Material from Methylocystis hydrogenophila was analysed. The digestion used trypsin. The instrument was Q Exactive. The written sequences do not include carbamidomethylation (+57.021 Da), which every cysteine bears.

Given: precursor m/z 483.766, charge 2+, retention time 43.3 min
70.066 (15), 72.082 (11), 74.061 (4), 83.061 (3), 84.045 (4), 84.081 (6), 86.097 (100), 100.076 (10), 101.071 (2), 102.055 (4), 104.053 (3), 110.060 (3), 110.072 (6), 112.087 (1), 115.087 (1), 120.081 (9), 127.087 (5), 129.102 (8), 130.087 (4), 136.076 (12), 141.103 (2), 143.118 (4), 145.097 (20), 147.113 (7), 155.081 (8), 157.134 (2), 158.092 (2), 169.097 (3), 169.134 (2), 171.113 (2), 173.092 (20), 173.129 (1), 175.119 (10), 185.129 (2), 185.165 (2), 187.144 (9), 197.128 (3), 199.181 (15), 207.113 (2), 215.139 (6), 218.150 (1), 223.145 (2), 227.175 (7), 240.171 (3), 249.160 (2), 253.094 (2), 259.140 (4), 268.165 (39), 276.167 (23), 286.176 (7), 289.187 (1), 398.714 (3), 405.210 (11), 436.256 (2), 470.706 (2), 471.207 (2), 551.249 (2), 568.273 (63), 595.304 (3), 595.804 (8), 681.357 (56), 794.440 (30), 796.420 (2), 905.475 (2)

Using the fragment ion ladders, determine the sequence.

The precursor's neutral mass is 965.517 Da, given m/z 483.766 and charge 2+.

Beginning at water plus a proton (19.018), read the y ions from the C-terminus:
y1 175.119: +156.101 = R
y2 276.167: +101.048 = T
y3 405.210: +129.043 = E
y4 568.273: +163.063 = Y
y5 681.357: +113.084 = L/I
y6 794.440: +113.083 = L/I
Remainder from the last y ion to MH+: 172.08 = possibly A + T (order not shown)

b series, read from the N-terminus, beginning at a proton (1.007):
b2 173.092: +172.085 = possibly A + T (order not shown)
b3 286.176: +113.084 = L/I

The steps fix [172.085]LLYETR, where a mass stands for residues that they leave open. I and L are not distinguished.

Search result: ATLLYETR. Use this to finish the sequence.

The gap of 172.085 is AT, calculated 172.085.
The peptide's calculated mass is 965.518 Da.

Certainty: 0.99
Annotated peaks: [(74.061, "Imm-T"), (84.045, "Imm-E-H2O"), (86.097, "Imm-L/I"), (102.055, "Imm-E"), (112.087, "Imm-R-NH3"), (136.076, "Imm-Y"), (145.097, "a2"), (155.081, "b2-H2O"), (158.092, "y1-NH3"), (173.092, "b2"), (175.119, "y1"), (187.144, "internal TL-CO"), (197.128, "internal TL-H2O"), (199.181, "internal LL-CO"), (215.139, "internal TL"), (227.175, "internal LL"), (259.140, "y2-NH3"), (268.165, "b3-H2O"), (276.167, "y2"), (286.176, "b3"), (405.210, "y3"), (551.249, "y4-NH3"), (568.273, "y4"), (681.357, "y5"), (794.440, "y6")]